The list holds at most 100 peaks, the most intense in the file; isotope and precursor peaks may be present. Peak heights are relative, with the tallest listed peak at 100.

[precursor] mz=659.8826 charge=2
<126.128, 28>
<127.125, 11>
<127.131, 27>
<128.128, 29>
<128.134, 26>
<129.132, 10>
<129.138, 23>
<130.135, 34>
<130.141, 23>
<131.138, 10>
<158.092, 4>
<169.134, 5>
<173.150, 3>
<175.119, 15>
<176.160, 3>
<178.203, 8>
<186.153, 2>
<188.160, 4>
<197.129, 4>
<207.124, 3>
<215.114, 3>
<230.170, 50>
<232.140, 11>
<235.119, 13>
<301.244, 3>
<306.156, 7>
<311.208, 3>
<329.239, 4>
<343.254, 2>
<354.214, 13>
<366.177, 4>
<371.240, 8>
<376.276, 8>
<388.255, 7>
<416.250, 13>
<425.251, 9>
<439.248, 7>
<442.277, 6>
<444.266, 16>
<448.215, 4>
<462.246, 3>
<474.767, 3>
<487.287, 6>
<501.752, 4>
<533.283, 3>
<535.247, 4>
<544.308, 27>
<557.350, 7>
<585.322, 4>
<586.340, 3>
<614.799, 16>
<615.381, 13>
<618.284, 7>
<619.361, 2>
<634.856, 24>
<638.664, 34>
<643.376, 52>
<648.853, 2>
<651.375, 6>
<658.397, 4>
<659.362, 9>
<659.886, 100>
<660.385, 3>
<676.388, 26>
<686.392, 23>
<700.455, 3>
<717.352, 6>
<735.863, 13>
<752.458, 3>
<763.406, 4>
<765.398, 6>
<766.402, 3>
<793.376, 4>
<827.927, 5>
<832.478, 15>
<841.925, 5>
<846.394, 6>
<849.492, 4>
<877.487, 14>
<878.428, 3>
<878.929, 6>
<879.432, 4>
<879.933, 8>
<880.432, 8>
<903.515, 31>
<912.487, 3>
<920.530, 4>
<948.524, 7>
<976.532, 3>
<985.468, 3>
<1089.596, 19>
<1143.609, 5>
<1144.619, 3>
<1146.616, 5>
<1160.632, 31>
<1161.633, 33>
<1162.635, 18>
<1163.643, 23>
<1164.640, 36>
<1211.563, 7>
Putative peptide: [TMT6plex]-WAGVPHAPVR - 0.99
PTMs: a TMT 6/10/11-plex tag on the N-terminus
Formula: C59[13C]4H96N17[15N]O13
Calculated monoisotopic mass: 1317.7509 Da
Error: -0.2 ppm
Bonds covered: 7 of 9
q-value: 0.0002
Protein: Urocanate hydratase (Uroc1, Q8VC12)
Organism: Mus musculus
Precursor neutral mass: 1317.751 Da
Order taken from the database: P5-H6, P8-V9
Annotation: 659.886 (p(2+)); 643.376 (b4); 230.170 (intact tag); 130.135 (tag reporter); 903.515 (y9); 128.128 (tag reporter); 126.128 (tag reporter); 544.308 (b3); 127.131 (tag reporter); 676.388 (y6); 128.134 (tag reporter); 130.141 (tag reporter); 129.138 (tag reporter); 175.119 (y1); 832.478 (y8); 877.487 (b6); 615.381 (a4); 354.214 (y3-NH3); 416.250 (b1); 127.125 (tag reporter); 131.138 (tag reporter); 129.132 (tag reporter); 425.251 (y4-NH3); 371.240 (y3); 439.248 (b6(2+)); 388.255 (a1); 306.156 (PHA internal); 948.524 (b7); 487.287 (b2); 651.375 (p-NH3(2+)); 442.277 (y4); 849.492 (a6); 920.530 (a7); 158.092 (y1-NH3); 474.767 (b7(2+)); 660.385 (p(2+) iso1)
Another precursor seems to contribute: [TMT6plex]-VDLEPEREVM[Oxidation]SSEGR [z=3] - 232.140 (y2); 444.266 (b2); 448.215 (y4); 535.247 (y5); 557.350 (b3); 686.392 (b4); 912.487 (b6)

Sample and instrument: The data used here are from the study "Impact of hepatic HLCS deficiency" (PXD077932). Sample from Mus musculus. Recorded for this sample: run type: fraction series; material: liver; genotype: Hlcs floxed; time: 24 h fasted; tmt mix: eGFP-injected control and iCre-injected Hlcs liver knockout; fraction: 6. The protease here was trypsin. Spectra were recorded on Orbitrap Fusion Lumos using HCD fragmentation.